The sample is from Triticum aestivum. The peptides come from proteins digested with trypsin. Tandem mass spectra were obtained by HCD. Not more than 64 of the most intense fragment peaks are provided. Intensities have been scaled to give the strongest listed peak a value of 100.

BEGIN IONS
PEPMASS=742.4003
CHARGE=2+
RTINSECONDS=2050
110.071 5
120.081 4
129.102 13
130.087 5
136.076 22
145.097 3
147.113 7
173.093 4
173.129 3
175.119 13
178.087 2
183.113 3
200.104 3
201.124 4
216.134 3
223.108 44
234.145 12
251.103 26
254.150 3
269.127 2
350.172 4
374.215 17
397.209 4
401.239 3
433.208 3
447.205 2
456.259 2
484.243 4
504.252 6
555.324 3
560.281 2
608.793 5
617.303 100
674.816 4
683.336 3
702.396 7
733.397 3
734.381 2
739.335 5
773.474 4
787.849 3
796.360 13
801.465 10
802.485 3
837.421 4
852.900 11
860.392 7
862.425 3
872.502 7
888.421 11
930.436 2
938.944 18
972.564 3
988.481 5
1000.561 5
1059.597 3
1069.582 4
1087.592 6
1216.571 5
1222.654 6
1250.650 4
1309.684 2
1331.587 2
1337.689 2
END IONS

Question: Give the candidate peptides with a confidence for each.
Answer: RGLEVFVAQSYSK (99%)

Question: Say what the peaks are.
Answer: imm(F) = 120.08 | y1-H2O = 129.10 | y1-NH3 = 130.09 | imm(Y) = 136.08 | y1 = 147.11 | y2-H2O = 216.13 | y2 = 234.15 | y3 = 397.21 | b7++ = 401.24 | b4 = 456.26 | y4 = 484.24 | b5 = 555.32 | y6 = 683.34 | b6 = 702.40 | precursor-H2O++ = 733.40 | a7 = 773.47 | b7 = 801.47 | b8 = 872.50 | a9 = 972.56 | b9 = 1000.56 | a10 = 1059.60 | b10-H2O = 1069.58 | b10 = 1087.59 | a11 = 1222.65 | b11 = 1250.65 | y12-H2O = 1309.68 | b12 = 1337.69